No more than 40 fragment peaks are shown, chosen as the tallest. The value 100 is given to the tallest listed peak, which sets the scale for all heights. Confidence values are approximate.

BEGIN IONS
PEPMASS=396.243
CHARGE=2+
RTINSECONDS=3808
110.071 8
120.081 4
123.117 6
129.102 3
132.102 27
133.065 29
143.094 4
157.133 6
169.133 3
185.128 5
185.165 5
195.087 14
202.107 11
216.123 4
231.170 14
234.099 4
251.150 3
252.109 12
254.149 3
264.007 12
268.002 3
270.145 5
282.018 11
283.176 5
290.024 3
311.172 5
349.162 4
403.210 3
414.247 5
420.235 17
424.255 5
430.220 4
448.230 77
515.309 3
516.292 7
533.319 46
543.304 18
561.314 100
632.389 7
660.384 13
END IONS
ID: HGGPVLVI
Probability correct: 0.99
PTMs: none
Formula: C37H62N10O9
Share of listed intensity explained: 72%
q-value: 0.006
Protein's organism: Homo sapiens
Precursor neutral mass: 790.471 Da
Stretches of unproven order: H1-G2
Interpreted peaks: 132.10 = y1; 231.17 = y2; 195.09 = b2; 252.11 = b3; 349.16 = b4; 448.23 = b5; 561.31 = b6; 660.38 = b7; 234.10 = b3-H2O; 430.22 = b5-H2O; 543.30 = b6-H2O; 420.24 = a5; 533.32 = a6; 632.39 = a7; 254.15 = int(GPV); 311.17 = int(GGPV); 110.07 = imm. H

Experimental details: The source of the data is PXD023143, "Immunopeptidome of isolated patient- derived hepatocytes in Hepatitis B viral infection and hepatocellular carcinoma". Derived from Homo sapiens. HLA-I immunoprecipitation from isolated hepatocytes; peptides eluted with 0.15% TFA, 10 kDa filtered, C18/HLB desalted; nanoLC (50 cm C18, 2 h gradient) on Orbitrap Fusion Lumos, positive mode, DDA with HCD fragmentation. Conditions of this sample: extract: HLA-I bound peptides (immunoprecipitation). Which protease was used? None; the peptides were measured undigested. Data were collected with HCD fragmentation on Orbitrap Fusion Lumos.